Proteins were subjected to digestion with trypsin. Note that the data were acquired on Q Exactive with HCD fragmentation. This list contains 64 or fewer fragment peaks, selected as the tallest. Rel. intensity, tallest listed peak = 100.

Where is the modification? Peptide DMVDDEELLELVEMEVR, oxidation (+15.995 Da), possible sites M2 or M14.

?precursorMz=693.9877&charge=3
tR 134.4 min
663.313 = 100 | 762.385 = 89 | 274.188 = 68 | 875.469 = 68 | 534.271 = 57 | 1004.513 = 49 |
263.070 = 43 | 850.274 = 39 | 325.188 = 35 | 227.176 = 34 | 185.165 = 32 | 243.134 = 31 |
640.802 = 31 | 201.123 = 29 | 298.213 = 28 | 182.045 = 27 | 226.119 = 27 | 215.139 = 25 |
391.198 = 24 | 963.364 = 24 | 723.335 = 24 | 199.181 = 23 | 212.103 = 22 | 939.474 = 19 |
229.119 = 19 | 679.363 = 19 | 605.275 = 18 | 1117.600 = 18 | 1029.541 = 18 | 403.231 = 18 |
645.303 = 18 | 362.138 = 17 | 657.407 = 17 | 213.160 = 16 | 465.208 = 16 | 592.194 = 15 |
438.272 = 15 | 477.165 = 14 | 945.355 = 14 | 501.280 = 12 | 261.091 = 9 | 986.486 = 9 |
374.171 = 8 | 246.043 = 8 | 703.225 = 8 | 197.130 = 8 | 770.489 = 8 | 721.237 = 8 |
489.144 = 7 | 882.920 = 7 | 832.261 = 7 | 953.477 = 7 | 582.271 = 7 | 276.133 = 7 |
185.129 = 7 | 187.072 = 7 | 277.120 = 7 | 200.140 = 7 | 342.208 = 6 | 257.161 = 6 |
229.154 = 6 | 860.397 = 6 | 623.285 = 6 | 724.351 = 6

The residue carrying it is M2: DM[Oxidation]VDDEELLELVEMEVR. y5 at 663.313, y6 at 762.385 and y7 at 875.469: consistent with M2, not with M14.

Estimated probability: 99%
What each peak is: y2 = 274.188, y3 = 403.231, y4 = 534.271, y5 = 663.313, y6 = 762.385, y7 = 875.469, y8 = 1004.513, y9 = 1117.600, b2 = 263.070, b3 = 362.138, b4 = 477.165, b5 = 592.194, b6 = 721.237, b7 = 850.274, b8 = 963.364, y2-NH3 = 257.161, y5-H2O = 645.303, b6-H2O = 703.225, b7-H2O = 832.261, b8-H2O = 945.355, internal LV-CO = 185.165, internal LL-CO = 199.181, internal VE-CO = 201.123, internal LV = 213.160, internal EL-CO = 215.139, internal LL = 227.176, internal VE = 229.119, internal EL = 243.134, internal EM = 261.091, internal DDEE = 489.144